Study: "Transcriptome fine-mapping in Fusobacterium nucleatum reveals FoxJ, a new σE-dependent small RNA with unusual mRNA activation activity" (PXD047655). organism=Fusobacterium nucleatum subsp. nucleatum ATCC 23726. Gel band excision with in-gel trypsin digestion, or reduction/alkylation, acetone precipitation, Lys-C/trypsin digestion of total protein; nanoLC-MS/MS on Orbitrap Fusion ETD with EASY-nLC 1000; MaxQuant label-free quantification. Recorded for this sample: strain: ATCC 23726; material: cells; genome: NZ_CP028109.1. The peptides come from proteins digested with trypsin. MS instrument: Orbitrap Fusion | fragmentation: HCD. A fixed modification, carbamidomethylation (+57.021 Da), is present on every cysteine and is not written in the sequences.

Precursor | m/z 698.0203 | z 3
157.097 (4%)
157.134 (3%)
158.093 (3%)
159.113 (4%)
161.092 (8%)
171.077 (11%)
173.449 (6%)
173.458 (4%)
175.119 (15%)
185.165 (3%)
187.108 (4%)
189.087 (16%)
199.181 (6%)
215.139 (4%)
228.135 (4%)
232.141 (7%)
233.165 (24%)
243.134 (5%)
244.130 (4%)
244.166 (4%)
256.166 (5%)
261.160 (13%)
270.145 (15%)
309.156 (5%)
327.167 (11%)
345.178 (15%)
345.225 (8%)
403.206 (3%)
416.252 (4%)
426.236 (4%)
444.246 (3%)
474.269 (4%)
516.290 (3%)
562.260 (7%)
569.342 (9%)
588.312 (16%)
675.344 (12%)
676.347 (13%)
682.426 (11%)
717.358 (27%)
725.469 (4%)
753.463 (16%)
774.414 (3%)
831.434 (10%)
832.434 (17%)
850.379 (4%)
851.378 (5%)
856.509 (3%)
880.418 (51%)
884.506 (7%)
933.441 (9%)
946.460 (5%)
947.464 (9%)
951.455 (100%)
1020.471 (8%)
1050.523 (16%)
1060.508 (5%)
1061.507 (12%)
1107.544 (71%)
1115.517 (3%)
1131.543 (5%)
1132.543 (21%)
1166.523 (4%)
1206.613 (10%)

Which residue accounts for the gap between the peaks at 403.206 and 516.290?
Between the peaks lies a gap of 113.084, matching leucine or isoleucine (L/I), for which the residue mass is 113.084.

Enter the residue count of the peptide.
A total of 19 residues.

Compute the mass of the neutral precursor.
Take the m/z, subtract 1.00728, multiply what remains by 3, and you get 2091.039 Da.

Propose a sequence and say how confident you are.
{"VRDVVIAMSTSTDSNINNR": "confident, 99%"}

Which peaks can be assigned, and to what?
  175.119 y1
  403.206 y3
  516.290 y4
  933.441 y8
  1020.471 y9
  569.342 b5
  682.426 b6
  753.463 b7
  884.506 b8
  158.093 y1-NH3
  725.469 a7
  856.509 a8
Apparently also in the isolation window: TSVGVAYENELGR [z=2] - b2 189.087, y2 232.141, b4 345.178, y3 345.225, b5 444.246, y4 474.269, y5 588.312, y6 717.358, y7 880.418, y8 951.455, y9 1050.523, y10 1107.544, y11 1206.613